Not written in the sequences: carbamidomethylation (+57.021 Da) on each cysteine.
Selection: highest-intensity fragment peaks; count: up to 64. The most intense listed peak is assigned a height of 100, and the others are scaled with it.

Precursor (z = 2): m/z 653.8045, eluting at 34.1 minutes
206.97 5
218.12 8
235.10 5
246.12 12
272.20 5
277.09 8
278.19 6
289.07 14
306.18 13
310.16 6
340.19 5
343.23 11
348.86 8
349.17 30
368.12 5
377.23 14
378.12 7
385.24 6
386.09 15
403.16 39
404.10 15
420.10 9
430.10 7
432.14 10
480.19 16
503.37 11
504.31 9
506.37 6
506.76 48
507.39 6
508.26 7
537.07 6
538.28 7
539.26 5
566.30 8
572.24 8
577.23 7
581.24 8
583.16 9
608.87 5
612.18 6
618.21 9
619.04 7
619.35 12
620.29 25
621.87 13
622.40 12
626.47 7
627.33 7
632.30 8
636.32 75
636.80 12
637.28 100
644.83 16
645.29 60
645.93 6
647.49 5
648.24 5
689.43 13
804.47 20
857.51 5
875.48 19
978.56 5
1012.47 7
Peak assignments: [(218.12, "y2"), (277.09, "b2-H2O"), (432.14, "b3"), (503.37, "y5"), (506.76, "y10++"), (618.21, "b5"), (645.29, "prec-H2O++"), (689.43, "y7"), (804.47, "y8"), (857.51, "y9-H2O"), (875.48, "y9"), (1012.47, "y10")]
Best candidate: M[+15.9949]FHADGEIATAK
Confidence: 0.99
Runners-up: nothing close
Modifications: oxidation on M1
Calculated mass: 1305.6023 Da
Share of listed intensity explained: 25%
Cleavages seen: 6 of 11
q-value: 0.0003
Measured neutral mass: 1305.594 Da
Residues the ladder does not order: M1-F2, G6-E7, I8-T10, A11-K12

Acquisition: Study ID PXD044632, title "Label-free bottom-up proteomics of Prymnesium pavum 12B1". Sample source (organism): Prymnesium parvum. Protease used: trypsin. MS2 spectra: CID, acquired on Orbitrap Fusion. Low-resolution MS/MS; allow 0.5 m/z on fragment masses.